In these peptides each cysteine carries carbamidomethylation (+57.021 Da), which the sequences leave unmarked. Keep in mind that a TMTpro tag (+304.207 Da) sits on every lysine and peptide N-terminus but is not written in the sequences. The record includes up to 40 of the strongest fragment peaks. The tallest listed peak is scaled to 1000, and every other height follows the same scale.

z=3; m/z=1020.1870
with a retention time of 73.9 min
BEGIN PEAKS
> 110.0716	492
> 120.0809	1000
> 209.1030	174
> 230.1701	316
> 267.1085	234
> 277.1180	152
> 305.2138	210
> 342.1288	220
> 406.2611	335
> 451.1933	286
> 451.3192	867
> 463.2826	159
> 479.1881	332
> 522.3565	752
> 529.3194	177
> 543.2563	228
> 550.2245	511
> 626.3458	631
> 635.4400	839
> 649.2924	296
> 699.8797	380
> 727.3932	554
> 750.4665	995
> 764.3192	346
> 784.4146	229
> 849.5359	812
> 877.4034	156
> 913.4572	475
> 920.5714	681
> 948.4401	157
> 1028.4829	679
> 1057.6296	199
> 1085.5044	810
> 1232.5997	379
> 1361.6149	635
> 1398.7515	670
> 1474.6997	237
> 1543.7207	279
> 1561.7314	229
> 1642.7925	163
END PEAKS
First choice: TGYTGEDGFEISVPDEHAVDLAK
Conf.: 99%
Calculated mass: 3057.5428 Da
Precursor error: -1.2 ppm
Bond coverage: 19 of 22
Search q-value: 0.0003
Neutral mass: 3057.539 Da
Stretches of unproven order: F9-E10, P14-E16
Peak assignments: [(110.0716, "imm. H"), (120.0809, "imm. F"), (209.1030, "int(HA)"), (267.1085, "int(EH)"), (277.1180, "int(FE)"), (305.2138, "intact tag"), (342.1288, "int(PDE)"), (406.2611, "b(1)"), (451.3192, "y(1)"), (463.2826, "b(2)"), (479.1881, "int(PDEH)"), (522.3565, "y(2)"), (529.3194, "y(7)++"), (550.2245, "int(PDEHA)"), (626.3458, "b(3)"), (635.4400, "y(3)"), (649.2924, "int(PDEHAV)"), (699.8797, "y(10)++"), (727.3932, "b(4)"), (750.4665, "y(4)"), (784.4146, "b(5)"), (849.5359, "y(5)"), (913.4572, "b(6)"), (920.5714, "y(6)"), (1028.4829, "b(7)"), (1057.6296, "y(7)"), (1085.5044, "b(8)"), (1361.6149, "b(10)"), (1398.7515, "y(10)"), (1474.6997, "b(11)"), (1543.7207, "b(12)-H2O"), (1561.7314, "b(12)"), (1642.7925, "b(13)-H2O")]

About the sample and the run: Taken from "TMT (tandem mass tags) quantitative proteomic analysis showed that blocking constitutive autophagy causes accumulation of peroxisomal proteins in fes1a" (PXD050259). Organism(s): Arabidopsis thaliana. Experimental condition: material: seedlings; medium: MS solid medium. Protease: trypsin. Spectra were acquired by HCD fragmentation; the instrument was Q Exactive HF.